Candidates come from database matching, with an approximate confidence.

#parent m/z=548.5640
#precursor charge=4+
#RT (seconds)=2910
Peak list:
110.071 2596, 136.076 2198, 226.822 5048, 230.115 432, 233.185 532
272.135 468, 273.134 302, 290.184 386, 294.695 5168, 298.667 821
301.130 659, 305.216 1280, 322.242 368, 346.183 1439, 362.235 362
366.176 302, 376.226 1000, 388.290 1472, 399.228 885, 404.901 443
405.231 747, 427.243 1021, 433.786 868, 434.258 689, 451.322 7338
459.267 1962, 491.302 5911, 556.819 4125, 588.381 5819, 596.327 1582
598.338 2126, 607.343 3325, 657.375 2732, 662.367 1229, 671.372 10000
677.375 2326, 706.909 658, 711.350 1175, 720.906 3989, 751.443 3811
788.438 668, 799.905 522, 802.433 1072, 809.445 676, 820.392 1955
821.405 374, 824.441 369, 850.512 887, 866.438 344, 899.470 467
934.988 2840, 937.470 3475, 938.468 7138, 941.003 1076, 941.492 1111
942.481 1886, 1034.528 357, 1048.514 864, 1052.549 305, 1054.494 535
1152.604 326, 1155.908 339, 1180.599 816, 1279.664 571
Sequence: (tmtpro)-EK(tmtpro)DMTQVYHK(tmtpro)
Estimated probability: 0.99
Mods: a TMTpro tag on the N-terminus, a TMTpro tag on K2 and a TMTpro tag on K10 | Chemical formula: C79[13C]21H162N18[15N]6O27S | Calculated mass: 2190.2289 Da | Precursor error: -0.9 ppm | Matched intensity: 56% | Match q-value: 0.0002 | Organism: Bdellovibrio bacteriovorus | Observed mass: 2190.227 Da
Peak identities: 451.322 (y1); 588.381 (y2); 294.695 (y2++); 751.443 (y3); 376.226 (y3++); 850.512 (y4); 434.258 (b1); 433.786 (b2++); 491.302 (b3++); 556.819 (b4++); 607.343 (b5++); 671.372 (b6++); 720.906 (b7++); 802.433 (b8++); 598.338 (b5-H2O++); 662.367 (b6-H2O++); 230.115 (TQ internal); 273.134 (YH-CO internal); 301.130 (YH internal); 110.071 (immonium H); 136.076 (immonium Y); 305.216 (intact tag)

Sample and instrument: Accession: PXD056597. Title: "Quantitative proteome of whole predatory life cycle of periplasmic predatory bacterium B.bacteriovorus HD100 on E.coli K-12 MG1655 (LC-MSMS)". The origin of the sample is Bdellovibrio bacteriovorus HD100. Conditions of this sample: strain: HD100 and K-12 MG1655; material: cell pellet; genotype: wild type; medium: Ca/HEPES buffer. Protease: trypsin. Acquisition was done on Orbitrap Fusion Lumos.